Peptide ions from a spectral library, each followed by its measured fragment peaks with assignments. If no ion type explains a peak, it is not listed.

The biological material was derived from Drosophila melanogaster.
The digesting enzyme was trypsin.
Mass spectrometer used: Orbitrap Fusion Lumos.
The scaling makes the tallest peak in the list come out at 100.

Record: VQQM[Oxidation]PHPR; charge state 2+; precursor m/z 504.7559
-----
175.1181/3 = y1
200.1375/1 = a2
211.1065/12 = b2-NH3
228.1328/26 = b2
272.1706/26 = y2
327.1648/2 = y5^2+
339.1607/2 = b3-NH3
356.1909/13 = b3
439.2282/1 = b4-CH4SO
446.7107/25 = y7-NH3^2+
589.3201/10 = y5-CH4SO
653.3162/23 = y5
673.3413/3 = b6-CH4SO
709.3387/2 = a6
717.3787/45 = y6-CH4SO
737.3348/7 = b6
781.3753/100 = y6
845.4310/3 = y7-CH4SO
892.4067/4 = y7-NH3
1008.5046/87 = precursor
-----
How sure: 98%